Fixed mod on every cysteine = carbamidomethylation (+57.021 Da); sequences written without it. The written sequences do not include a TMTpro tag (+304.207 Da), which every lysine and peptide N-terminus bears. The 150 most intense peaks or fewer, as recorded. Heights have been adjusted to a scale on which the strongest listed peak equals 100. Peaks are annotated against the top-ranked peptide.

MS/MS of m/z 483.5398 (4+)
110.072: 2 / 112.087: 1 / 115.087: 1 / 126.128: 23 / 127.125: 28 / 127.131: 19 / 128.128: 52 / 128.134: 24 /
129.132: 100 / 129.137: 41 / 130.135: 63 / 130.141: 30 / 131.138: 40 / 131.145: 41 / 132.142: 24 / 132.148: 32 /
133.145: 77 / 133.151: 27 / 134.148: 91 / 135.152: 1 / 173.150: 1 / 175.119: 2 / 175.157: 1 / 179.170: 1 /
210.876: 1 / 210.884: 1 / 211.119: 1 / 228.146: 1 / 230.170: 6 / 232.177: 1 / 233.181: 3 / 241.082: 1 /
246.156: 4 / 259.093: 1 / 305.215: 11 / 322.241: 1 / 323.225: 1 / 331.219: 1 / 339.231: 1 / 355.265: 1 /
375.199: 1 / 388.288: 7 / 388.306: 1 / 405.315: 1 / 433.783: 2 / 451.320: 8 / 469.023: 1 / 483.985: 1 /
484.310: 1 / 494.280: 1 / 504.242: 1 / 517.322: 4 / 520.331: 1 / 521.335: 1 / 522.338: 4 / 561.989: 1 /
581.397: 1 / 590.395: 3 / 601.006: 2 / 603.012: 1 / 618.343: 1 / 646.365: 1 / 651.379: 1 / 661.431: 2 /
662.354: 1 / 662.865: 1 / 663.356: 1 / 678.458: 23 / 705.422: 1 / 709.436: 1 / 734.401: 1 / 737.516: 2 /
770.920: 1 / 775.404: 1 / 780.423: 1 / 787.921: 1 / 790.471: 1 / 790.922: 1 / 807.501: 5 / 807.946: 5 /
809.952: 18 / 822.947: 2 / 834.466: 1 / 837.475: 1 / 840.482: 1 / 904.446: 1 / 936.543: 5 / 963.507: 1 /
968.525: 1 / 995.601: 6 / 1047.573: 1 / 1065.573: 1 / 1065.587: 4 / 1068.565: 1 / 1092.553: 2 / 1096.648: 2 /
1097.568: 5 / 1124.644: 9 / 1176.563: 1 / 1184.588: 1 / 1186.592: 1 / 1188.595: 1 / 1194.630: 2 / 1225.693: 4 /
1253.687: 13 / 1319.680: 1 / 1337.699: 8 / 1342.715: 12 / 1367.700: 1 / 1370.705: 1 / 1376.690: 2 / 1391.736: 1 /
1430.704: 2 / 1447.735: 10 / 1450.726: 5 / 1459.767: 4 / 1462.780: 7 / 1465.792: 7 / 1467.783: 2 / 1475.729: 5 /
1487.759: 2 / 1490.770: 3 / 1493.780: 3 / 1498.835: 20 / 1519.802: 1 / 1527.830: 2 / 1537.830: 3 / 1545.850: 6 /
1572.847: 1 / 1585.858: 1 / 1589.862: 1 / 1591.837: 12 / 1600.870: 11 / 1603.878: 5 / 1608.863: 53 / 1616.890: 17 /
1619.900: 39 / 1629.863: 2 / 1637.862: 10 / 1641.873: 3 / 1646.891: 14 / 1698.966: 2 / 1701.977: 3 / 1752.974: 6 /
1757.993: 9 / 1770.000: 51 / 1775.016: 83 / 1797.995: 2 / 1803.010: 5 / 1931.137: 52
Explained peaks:
112.087	Imm-R-17
126.128	tag reporter
127.125	tag reporter
127.131	tag reporter
128.128	tag reporter
128.134	tag reporter
129.132	tag reporter
129.137	tag reporter
130.135	tag reporter
130.141	tag reporter
131.138	tag reporter
131.145	tag reporter
132.142	tag reporter
132.148	tag reporter
133.145	tag reporter
133.151	tag reporter
134.148	tag reporter
135.152	tag reporter
305.215	intact tag
331.219	y3-17(2+)
433.783	b2(2+)
451.320	y1
494.280	b7(3+)
590.395	y2-17
618.343	b5-18(2+)
661.431	y3-17
662.865	b6(2+)
678.458	y3
737.516	b1
790.471	y4-17
807.501	y4
936.543	y5
995.601	b3
1047.573	y6-18
1065.587	y6
1096.648	a4
1124.644	b4
1194.630	y7
1225.693	a5
1253.687	b5
1931.137	precursor
First choice: KEEEEARK, probable
PTMs: only the fixed ones
Elemental formula: C65[13C]21H146N16[15N]6O26
Mass error: -0.2 ppm
Matched intensity: 62%
Bonds covered: 7 of 7
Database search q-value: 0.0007
Protein match: Troponin T, cardiac muscle isoform X1 (TNNT2, A0A9F2N9I6)
Residues: 145-152
Taxon: Python bivittatus
Measured neutral mass: 1930.130 Da
Residues whose order the peaks leave open: none

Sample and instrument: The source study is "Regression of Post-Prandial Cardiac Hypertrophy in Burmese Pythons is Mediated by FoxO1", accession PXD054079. The sample originates from Python bivittatus. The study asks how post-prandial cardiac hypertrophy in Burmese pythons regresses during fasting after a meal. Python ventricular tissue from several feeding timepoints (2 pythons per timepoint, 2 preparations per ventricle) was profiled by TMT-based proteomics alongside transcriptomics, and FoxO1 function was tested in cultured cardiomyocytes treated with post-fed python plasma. Sample conditions: material: heart ventricle tissue; mixed: pooled feeding timepoints (TMT multiplex). Proteins were digested with trypsin. The data come from Q Exactive HF-X. Note that fragments of known charge are reported as if singly charged.